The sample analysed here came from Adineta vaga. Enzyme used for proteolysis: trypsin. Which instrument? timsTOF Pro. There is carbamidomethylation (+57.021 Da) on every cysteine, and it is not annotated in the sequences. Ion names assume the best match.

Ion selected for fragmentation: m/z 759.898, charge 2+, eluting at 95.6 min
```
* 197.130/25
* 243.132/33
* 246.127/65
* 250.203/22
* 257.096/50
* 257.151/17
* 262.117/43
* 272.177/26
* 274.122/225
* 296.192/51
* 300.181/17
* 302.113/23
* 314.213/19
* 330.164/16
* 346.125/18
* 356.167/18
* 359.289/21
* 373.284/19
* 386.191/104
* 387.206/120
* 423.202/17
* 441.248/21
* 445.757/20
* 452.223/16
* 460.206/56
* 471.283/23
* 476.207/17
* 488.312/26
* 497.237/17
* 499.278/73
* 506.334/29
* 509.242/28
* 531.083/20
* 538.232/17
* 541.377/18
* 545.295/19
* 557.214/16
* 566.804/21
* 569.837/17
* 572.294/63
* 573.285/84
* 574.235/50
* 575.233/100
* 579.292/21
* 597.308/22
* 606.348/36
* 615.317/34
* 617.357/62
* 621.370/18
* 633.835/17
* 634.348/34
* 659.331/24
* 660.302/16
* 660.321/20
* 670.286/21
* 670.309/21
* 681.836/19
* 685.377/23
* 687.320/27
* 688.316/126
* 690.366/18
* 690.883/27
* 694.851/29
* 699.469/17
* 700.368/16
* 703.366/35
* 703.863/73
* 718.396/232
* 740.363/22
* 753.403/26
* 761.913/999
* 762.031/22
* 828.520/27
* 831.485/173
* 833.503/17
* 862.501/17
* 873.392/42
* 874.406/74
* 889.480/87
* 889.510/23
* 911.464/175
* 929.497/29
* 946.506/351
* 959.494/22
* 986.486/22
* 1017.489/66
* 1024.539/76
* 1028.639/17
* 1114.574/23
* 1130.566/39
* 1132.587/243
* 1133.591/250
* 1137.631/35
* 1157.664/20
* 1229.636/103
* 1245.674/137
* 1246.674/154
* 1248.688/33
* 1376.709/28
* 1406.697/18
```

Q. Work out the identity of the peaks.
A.
946.506 → y8+
1133.591 → y9+ iso1
1132.587 → y9+
718.396 → y6+
274.122 → b2+
831.485 → y7+
1246.674 → y10+ iso1
1245.674 → y10+
688.316 → b5+
387.206 → b3+
575.233 → int CLWD
573.285 → b4+
246.127 → a2+
617.357 → y5+
460.206 → int CLW
703.366 → y11++
694.851 → y11-NH3++
929.497 → y8-NH3+
488.312 → y4+
471.283 → y4-NH3+
1114.574 → y9-H2O+
566.804 → y9++
670.309 → b5-H2O+
660.321 → a5+
545.295 → a4+
373.284 → y3+
346.125 → int TED
330.164 → int DIT

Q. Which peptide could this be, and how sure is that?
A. LCLWDITEDILK (confident)

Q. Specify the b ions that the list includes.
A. b2, b3, b4 and b5.

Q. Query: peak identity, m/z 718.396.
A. The peak at m/z 718.396 is y6+: the last 6 residues (TEDILK), charge 1+.

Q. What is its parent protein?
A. Uncharacterized protein (EDS130_LOCUS9017, A0A813YKE1, Adineta ricciae), residues 470 to 481; number of other genes with the same peptide: 2.